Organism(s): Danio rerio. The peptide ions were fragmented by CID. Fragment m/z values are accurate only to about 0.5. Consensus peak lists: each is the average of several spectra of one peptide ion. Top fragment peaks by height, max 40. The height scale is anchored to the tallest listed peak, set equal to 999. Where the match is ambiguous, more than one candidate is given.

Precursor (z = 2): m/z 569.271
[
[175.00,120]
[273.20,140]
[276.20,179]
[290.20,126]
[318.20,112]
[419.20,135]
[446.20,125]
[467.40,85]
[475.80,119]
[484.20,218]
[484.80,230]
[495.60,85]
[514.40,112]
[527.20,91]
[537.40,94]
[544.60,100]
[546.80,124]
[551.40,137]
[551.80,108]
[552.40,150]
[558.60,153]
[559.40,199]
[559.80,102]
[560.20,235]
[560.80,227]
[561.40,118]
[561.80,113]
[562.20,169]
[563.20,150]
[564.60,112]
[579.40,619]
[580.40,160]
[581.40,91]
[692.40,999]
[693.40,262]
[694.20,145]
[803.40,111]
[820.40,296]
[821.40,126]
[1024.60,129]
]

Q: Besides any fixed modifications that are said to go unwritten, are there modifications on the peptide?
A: Yes, namely carbamidomethylation on C6.

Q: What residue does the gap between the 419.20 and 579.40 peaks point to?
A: The interval measures 160.20 and matches cysteine (C) with carbamidomethylation, residue mass 160.03.

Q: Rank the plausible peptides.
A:
1. LGFQLC(cam)EDR: 99%

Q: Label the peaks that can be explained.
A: 273.20 (y2-NH3) | 290.20 (y2 or a3) | 318.20 (b3) | 419.20 (y3) | 446.20 (b4) | 484.20 (y7++) | 559.40 (b5) | 560.20 (precursor-H2O++) | 562.20 (y4-NH3) | 579.40 (y4) | 580.40 (y4 isotope) | 692.40 (y5) | 693.40 (y5 isotope) | 803.40 (y6-NH3) | 820.40 (y6) | 821.40 (y6 isotope) | 1024.60 (y8)

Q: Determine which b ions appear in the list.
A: b3, b4 and b5.

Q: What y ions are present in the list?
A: y3, y4, y5, y6, y7 and y8.